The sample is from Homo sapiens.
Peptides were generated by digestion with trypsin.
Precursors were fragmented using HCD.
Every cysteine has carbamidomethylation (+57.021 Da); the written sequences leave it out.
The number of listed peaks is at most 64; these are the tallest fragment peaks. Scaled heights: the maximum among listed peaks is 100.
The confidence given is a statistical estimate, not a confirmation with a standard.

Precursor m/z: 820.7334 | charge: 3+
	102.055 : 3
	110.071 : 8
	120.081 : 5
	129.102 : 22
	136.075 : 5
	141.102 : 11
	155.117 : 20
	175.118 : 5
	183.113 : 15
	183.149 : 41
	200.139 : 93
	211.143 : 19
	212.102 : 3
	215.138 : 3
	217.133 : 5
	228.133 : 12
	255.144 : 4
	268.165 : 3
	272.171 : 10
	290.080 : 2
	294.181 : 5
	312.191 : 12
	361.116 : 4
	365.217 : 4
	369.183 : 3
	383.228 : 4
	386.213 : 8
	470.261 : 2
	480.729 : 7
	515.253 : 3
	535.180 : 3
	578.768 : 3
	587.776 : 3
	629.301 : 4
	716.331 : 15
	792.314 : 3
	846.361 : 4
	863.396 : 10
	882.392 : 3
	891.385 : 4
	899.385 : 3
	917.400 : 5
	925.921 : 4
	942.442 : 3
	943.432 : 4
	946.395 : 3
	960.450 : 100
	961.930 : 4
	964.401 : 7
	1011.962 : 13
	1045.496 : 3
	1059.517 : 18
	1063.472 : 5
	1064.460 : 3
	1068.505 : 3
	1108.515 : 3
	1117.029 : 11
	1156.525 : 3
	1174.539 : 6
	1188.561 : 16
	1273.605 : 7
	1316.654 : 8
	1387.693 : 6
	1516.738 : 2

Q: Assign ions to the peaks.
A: 102.055: imm E; 120.081: imm F; 175.118: y(1); 183.149: internal IP-CO; 200.139: a(2); 211.143: internal IP; 212.102: internal NP; 215.138: internal LT; 228.133: b(2); 255.144: y(2)-NH3; 272.171: y(2); 290.080: internal CE; 294.181: internal PLT-H2O; 312.191: internal PLT; 361.116: internal CEA; 369.183: y(3)-NH3; 383.228: internal PLTA; 386.213: y(3); 470.261: internal PLTAS; 480.729: y(8)++; 515.253: y(4); 629.301: y(5); 716.331: y(6); 863.396: y(7); 917.400: y(16)-NH3++; 925.921: y(16)++; 942.442: y(8)-H2O; 943.432: y(8)-NH3; 960.450: y(8); 1011.962: y(18)++; 1059.517: y(9); 1068.505: y(19)++; 1108.515: y(20)-NH3++; 1117.029: y(20)++; 1188.561: y(10); 1316.654: y(11); 1387.693: y(12); 1516.738: y(13)

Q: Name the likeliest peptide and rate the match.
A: NIPLTASSCEAKEVPFSNENPR
Estimated probability: 0.99

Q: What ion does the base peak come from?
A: m/z 960.450 is due to y(8), that is, the last 8 residues (PFSNENPR), charge 1+.